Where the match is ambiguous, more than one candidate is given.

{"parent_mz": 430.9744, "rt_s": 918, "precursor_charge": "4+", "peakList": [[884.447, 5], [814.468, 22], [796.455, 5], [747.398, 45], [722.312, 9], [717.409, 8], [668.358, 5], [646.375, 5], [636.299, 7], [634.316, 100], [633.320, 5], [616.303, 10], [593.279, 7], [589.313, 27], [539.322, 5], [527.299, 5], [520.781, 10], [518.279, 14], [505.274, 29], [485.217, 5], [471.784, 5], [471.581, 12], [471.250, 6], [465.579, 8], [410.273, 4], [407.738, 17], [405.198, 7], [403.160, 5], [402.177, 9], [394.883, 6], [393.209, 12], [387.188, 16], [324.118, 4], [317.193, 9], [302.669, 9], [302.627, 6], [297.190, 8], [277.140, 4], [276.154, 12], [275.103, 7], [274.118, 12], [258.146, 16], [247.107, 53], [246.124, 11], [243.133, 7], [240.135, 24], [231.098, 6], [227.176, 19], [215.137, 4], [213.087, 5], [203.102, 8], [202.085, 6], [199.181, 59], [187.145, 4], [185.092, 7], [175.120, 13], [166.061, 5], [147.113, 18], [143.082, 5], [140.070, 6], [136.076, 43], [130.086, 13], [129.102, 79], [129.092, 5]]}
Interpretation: QYQTEEKPAKIEEK, probability 99%
Modified residues: none; Elemental formula: C75H121N19O27; Mass error: +0.3 ppm; Explained intensity: 38%; Protein's organism: Echinococcus multilocularis
Peak labels: y1+ at 147.113 | y2+ at 276.154 | y3+ at 405.198 | y3++ at 203.102 | y4+ at 518.279 | y5+ at 646.375 | y6+ at 717.409 | y7+ at 814.468 | y7++ at 407.738 | y8++ at 471.784 | y1-H2O+ at 129.102 | y1-NH3+ at 130.086 | y2-H2O+ at 258.146 | y3-H2O+ at 387.188 | y7-H2O+ at 796.455 | y9-H2O++ at 527.299 | b2-H2O+ at 274.118 | b2-NH3+ at 275.103 | b3-H2O+ at 402.177 | b3-NH3+ at 403.160 | internal-KPA at 297.190 | internal-PAKI at 410.273 | internal-PAKIE at 539.322 | internal-PAKIEE at 668.358 | imm(Y) at 136.076

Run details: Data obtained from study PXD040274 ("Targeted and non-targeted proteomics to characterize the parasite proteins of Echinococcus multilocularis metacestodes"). The sample analysed here came from Echinococcus multilocularis. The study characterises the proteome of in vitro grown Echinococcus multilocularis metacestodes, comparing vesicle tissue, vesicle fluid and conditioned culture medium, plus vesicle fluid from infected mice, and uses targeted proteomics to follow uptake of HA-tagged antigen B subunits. The sample: material: metacestode vesicle tissue; method: nanoLC C18, Q Exactive, data-dependent label-free. Digested with trypsin. Note that fragmentation was by HCD.